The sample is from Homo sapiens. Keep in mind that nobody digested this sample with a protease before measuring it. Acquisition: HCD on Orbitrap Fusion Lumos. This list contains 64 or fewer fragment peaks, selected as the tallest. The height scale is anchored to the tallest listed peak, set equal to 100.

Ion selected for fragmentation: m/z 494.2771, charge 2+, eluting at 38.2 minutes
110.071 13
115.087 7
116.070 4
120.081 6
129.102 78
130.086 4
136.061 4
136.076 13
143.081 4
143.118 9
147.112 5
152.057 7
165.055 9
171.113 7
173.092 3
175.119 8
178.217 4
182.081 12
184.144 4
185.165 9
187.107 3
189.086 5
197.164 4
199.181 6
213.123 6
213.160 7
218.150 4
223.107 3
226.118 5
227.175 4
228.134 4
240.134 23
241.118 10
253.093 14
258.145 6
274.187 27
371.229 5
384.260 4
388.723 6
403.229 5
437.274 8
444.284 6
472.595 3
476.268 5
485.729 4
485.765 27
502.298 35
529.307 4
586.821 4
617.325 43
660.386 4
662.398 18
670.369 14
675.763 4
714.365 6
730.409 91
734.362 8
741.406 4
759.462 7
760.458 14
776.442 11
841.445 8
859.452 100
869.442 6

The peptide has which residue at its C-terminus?
It is arginine (R).

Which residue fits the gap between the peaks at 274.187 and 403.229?
Delta = 129.042; match: glutamate (E) (residue mass 129.043).

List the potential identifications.
KEIDVEVR
Match confidence: 0.99
Other possibilities: none

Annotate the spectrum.
y1 = 175.12 | b2-H2O = 240.13 | b2-NH3 = 241.12 | b2 = 258.15 | y2 = 274.19 | b3 = 371.23 | y3 = 403.23 | p-NH3++ = 485.77 | y4 = 502.30 | y5 = 617.33 | b6 = 714.37 | y6 = 730.41 | y7-H2O = 841.45 | y7 = 859.45

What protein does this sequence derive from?
Pyruvate dehydrogenase E1 component subunit alpha, somatic form, mitochondrial (PDHA1, P08559), residues 336 to 343.

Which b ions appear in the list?
b2, b3 and b6.

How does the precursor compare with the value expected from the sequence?
The computed m/z is 494.2771; the error is therefore 0.0 ppm.

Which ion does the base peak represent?
At m/z 859.452 the ion is y7, which denotes the last 7 residues (EIDVEVR), charge 1+.